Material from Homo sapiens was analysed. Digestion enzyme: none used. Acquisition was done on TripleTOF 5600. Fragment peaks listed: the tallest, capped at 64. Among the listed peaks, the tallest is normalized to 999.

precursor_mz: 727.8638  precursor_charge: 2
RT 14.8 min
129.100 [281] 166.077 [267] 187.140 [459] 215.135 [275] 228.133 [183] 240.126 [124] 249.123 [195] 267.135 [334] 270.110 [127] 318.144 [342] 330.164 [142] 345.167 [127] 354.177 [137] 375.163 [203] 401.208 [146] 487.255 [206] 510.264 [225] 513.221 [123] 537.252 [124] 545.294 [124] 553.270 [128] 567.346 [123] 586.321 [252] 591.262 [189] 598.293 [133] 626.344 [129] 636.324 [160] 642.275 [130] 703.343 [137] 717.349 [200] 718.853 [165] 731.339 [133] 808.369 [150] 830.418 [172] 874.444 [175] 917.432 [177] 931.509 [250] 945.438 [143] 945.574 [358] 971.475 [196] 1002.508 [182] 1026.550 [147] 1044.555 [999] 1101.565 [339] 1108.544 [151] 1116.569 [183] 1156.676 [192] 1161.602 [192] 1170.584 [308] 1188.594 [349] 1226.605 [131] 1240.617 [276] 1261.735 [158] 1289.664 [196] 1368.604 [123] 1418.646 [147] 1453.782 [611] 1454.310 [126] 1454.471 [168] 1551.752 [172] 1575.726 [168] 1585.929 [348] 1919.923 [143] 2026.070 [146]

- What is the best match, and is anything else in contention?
  TIDEKGTEAVGSTF - secure

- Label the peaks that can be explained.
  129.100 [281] [?] 166.077 [267] [?] 187.140 [459] [a2] 215.135 [275] [b2] 228.133 [183] [?] 240.126 [124] [?] 249.123 [195] [y2-H2O] 267.135 [334] [y2] 270.110 [127] [?] 318.144 [342] [?] 330.164 [142] [b3] 345.167 [127] [?] 354.177 [137] [y3] 375.163 [203] [?] 401.208 [146] [int(TEAV)] 487.255 [206] [?] 510.264 [225] [y5] 513.221 [123] [?] 537.252 [124] [?] 545.294 [124] [?] 553.270 [128] [?] 567.346 [123] [?] 586.321 [252] [?] 591.262 [189] [?] 598.293 [133] [?] 626.344 [129] [b6-H2O] 636.324 [160] [b13-H2O^2] 642.275 [130] [?] 703.343 [137] [?] 717.349 [200] [?] 718.853 [165] [precursor-H2O^2] 731.339 [133] [?] 808.369 [150] [?] 830.418 [172] [?] 874.444 [175] [b8] 917.432 [177] [?] 931.509 [250] [?] 945.438 [143] [b9] 945.574 [358] [?] 971.475 [196] [?] 1002.508 [182] [?] 1026.550 [147] [b10-H2O] 1044.555 [999] [b10] 1101.565 [339] [b11] 1108.544 [151] [y11-NH3] 1116.569 [183] [?] 1156.676 [192] [?] 1161.602 [192] [?] 1170.584 [308] [b12-H2O] 1188.594 [349] [b12] 1226.605 [131] [?] 1240.617 [276] [y12] 1261.735 [158] [?] 1289.664 [196] [b13] 1368.604 [123] [?] 1418.646 [147] [?] 1453.782 [611] [?] 1454.310 [126] [?] 1454.471 [168] [?] 1551.752 [172] [?] 1575.726 [168] [?] 1585.929 [348] [?] 1919.923 [143] [?] 2026.070 [146] [?]

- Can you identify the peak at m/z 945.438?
  The peak at m/z 945.438 belongs to b9, i.e. the first 9 residues (TIDEKGTEA), charge 1+.

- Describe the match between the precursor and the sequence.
  Theoretical m/z = 727.8541, thus error = +13.3 ppm.

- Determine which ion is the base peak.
  m/z 1044.555 corresponds to b10, i.e. the first 10 residues (TIDEKGTEAV), charge 1+.

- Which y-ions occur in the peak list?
  y2, y3, y5 and y12.